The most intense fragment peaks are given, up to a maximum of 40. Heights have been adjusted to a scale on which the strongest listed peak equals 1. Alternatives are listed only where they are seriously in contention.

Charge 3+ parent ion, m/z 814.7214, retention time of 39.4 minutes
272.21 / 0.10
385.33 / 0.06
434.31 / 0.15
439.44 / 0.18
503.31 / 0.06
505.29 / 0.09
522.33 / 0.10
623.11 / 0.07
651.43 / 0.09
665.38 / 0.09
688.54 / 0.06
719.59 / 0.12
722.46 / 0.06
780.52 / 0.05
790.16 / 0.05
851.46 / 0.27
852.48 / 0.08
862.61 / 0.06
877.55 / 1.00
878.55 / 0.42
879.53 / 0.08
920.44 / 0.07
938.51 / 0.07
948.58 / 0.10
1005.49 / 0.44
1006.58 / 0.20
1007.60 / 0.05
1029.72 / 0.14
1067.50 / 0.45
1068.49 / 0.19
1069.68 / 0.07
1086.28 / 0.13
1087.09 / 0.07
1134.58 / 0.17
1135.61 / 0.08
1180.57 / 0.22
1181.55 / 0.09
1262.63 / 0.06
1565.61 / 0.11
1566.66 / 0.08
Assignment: (itraq8)-EAC(cam)GESELQEGAPEEHLPR
Certainty: 0.99
Alternatives: none found
Elemental formula: C94[13C]7H160N29[15N]O38S | Monoisotopic mass: 2441.1436 Da | Error: -0.5 ppm | Intensity explained: 81% | Backbone bonds with an ion: 16 of 18 | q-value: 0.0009 | Order not shown by the fragments: Q9-E10, P18-R19
Fragment assignments: 272.21 y2 | 385.33 y3 | 434.31 b1 | 439.44 y7^2 | 503.31 y9^2 | 505.29 b2 | 522.33 y4 | 651.43 y5 | 665.38 b3 | 688.54 y12^2 | 719.59 b10^2 | 722.46 b4 | 780.52 y6 | 851.46 b5 | 852.48 b5 M+1 | 877.55 y7 | 878.55 y7 M+1 | 920.44 b6-H2O | 938.51 b6 | 948.58 y8 | 1029.72 b16^2 | 1067.50 b7 | 1068.49 b7 M+1 | 1086.28 b17^2 | 1134.58 y10 or b18^2 | 1180.57 b8 | 1181.55 b8 M+1 | 1262.63 y11 | 1565.61 b12 | 1566.66 b12 M+1

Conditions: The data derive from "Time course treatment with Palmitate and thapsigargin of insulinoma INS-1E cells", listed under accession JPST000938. Biological source: Rattus rattus. The sample: material: INS-1E insulinoma cells; strain: INS-1E. The protease used was trypsin. How were the spectra acquired? On LTQ Orbitrap Velos, using CID. Fragment tolerance: 0.5 m/z.